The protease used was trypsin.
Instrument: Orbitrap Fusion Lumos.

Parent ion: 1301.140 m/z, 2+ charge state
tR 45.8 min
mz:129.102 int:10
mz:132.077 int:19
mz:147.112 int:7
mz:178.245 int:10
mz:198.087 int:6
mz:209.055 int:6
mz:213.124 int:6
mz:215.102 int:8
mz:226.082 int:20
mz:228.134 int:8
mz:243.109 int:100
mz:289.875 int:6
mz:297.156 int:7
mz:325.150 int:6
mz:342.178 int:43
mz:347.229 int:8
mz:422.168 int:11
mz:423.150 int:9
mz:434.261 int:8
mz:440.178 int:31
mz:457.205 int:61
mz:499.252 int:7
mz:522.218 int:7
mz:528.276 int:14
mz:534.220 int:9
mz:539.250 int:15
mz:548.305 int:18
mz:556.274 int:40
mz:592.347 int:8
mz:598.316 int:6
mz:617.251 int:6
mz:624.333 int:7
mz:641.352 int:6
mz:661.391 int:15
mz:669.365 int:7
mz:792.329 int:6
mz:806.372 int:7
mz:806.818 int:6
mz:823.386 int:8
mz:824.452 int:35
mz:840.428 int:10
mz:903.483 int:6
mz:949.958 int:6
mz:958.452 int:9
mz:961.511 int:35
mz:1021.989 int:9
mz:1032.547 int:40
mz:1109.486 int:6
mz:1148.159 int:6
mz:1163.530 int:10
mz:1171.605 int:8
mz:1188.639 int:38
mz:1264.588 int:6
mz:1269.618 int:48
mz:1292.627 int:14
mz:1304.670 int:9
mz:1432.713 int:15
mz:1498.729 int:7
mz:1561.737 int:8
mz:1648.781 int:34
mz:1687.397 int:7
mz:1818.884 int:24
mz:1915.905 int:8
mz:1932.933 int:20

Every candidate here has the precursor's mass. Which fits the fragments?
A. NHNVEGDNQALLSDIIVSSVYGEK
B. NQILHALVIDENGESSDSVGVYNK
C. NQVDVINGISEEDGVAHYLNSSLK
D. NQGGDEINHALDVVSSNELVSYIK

C - NQVDVINGISEEDGVAHYLNSSLK.

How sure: 0.99
Fragment annotation: 243.11 is b2, 457.21 is b4, 342.18 is b3, 1032.55 is y9, 556.27 is b5, 1188.64 is y11, 824.45 is y7, 961.51 is y8, 1648.78 is y15, 440.18 is b4-17, 1818.88 is y17, 226.08 is b2-17, 1932.93 is y18, 548.31 is y5, 1432.71 is y13, 539.25 is b5-17, 661.39 is y6, 528.28 is a5, 1292.63 is parent-17^2, 840.43 is b8, 129.10 is y1-18, 958.45 is y18-17^2, 347.23 is y3, 215.10 is internal VD, 1171.61 is y11-17, 1915.91 is y18-17, 228.13 is internal QV, 434.26 is y4, 147.11 is y1, 325.15 is b3-17